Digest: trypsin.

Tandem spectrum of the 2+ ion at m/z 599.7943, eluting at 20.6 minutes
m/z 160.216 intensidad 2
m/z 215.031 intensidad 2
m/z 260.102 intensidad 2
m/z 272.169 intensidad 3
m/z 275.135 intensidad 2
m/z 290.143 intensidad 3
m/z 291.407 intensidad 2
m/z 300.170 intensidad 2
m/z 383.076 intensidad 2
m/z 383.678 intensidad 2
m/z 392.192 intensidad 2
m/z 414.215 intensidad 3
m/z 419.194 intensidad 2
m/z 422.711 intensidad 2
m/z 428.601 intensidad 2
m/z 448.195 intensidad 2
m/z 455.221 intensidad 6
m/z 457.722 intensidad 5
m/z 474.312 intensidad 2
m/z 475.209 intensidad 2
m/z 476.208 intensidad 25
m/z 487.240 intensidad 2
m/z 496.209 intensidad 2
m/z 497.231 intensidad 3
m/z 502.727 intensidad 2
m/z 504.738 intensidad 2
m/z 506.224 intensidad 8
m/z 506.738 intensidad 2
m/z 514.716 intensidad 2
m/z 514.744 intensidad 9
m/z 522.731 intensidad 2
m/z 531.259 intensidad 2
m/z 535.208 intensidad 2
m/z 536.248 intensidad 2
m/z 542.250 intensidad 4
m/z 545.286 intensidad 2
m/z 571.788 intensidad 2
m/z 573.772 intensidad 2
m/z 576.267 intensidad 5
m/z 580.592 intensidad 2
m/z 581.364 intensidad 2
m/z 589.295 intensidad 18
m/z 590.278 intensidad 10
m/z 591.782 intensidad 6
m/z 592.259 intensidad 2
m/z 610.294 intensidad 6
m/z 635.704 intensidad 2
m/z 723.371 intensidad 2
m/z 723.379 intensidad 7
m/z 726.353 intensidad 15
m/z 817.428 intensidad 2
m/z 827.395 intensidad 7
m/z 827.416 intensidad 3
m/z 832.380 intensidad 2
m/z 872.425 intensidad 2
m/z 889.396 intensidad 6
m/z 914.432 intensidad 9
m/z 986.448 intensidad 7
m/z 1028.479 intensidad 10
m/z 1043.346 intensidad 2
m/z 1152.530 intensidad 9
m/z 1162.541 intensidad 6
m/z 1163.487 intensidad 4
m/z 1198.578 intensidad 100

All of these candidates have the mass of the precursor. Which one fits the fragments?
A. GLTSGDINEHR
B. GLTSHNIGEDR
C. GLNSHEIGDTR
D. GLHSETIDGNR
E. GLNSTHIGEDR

Option E. Matched ions (b and y): 3 for A, 9 for B, 5 for C, 2 for D and 13 for E.

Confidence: very high
Assignments:
290.14  y2
419.19  y3
455.22  b9^2
457.72  y8^2
476.21  y4
506.22  y9-NH3^2
514.74  y9^2
589.30  y5
610.29  b6
723.38  b7
726.35  y6
827.40  y7
914.43  y8
1028.48  y9
1198.58  prec